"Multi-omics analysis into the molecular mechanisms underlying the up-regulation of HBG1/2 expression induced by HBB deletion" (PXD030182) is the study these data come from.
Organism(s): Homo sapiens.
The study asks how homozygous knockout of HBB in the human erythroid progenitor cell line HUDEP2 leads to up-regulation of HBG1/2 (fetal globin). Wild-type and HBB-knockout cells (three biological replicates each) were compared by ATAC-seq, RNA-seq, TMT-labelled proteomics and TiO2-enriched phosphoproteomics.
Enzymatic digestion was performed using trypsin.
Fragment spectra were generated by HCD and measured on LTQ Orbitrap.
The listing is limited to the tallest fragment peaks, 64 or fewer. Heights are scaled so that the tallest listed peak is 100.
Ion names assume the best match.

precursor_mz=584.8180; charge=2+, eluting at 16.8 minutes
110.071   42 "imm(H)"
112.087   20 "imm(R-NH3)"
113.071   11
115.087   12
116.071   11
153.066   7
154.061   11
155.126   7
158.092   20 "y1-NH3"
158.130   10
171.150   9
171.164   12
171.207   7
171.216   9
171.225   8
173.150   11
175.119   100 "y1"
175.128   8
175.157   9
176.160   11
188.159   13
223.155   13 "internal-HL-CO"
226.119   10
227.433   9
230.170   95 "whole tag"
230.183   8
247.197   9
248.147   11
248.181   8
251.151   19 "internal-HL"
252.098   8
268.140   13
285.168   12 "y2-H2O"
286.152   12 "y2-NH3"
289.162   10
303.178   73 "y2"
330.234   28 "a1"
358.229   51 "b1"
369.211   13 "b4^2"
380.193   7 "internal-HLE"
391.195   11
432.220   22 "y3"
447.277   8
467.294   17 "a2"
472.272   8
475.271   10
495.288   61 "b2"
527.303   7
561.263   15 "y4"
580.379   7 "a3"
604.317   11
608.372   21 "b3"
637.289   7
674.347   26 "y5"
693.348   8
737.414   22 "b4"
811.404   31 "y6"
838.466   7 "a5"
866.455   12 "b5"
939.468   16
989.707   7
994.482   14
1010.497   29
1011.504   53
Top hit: [TMT6plex]-QHLEEQR, probability 0.99
Modifications: a TMT 6/10/11-plex tag on the N-terminus
Molecular formula: C46[13C]4H82N15[15N]O16
Calculated monoisotopic mass: 1167.6199 Da
Precursor error: +1.3 ppm
Matched intensity: 63%
From protein: Protein FAM50B (FAM50B, Q9Y247)
Organism: Homo sapiens